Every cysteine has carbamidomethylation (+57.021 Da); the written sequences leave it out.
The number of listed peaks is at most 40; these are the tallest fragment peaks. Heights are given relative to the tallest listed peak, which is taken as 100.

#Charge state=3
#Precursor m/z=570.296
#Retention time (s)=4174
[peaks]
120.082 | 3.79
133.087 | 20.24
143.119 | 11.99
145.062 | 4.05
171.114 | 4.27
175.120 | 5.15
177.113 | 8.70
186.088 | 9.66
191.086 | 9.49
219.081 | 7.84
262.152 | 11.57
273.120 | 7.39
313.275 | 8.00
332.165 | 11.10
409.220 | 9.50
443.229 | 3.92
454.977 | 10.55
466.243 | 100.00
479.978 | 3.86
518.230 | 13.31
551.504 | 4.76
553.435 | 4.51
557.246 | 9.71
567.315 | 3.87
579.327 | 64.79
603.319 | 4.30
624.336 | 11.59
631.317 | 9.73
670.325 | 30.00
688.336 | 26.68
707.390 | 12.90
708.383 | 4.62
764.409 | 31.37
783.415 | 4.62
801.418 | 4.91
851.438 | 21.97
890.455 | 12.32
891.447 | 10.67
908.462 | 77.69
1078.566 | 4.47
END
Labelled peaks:
| m/z | ion |
|---|---|
| 175.120 | y(1) +R |
| 262.152 | y(2) +S |
| 409.220 | y(3) +F |
| 466.243 | y(4) +G |
| 579.327 | y(5) +L |
| 707.390 | y(6) +Q |
| 764.409 | y(7) +G |
| 851.438 | y(8) +S |
| 908.462 | y(9) +G |
| 1078.566 | y(11) +GI |
| 219.081 | b(2) +M(ox)A |
| 332.165 | b(3) +L |
| 518.230 | b(5) +EG |
| 631.317 | b(6) +I |
| 688.336 | b(7) +G |
| 801.418 | b(8) +I |
| 890.455 | y(9)-18 |
| 567.315 | b(6)-64 |
| 624.336 | b(7)-64 |
| 670.325 | b(7)-18 |
| 783.415 | b(8)-18 |
| 191.086 | a(2) |
| 603.319 | a(6) |
| 143.119 | internal GI-28 |
| 145.062 | internal GS |
| 171.114 | internal GI |
| 186.088 | internal GQ |
| 273.120 | internal SGQ |
| 120.082 | F immonium |
Best match: M(ox)ALEGIGIGSGQLGFSR
Confidence in the match: secure, 99%
Molecular formula: C73H121N21O24S | Calculated monoisotopic mass: 1707.8614 Da | Share of listed intensity explained: 86% | Backbone bonds with an ion: 14 of 16 | From protein: Epsin-3 (EPN3, Q9H201) | Residues: 154-170 | Protein's organism: Homo sapiens | Precursor neutral mass: 1707.866 Da

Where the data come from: Species sampled: Homo sapiens. Digestion of the proteins employed trypsin. Fragmentation technique: HCD.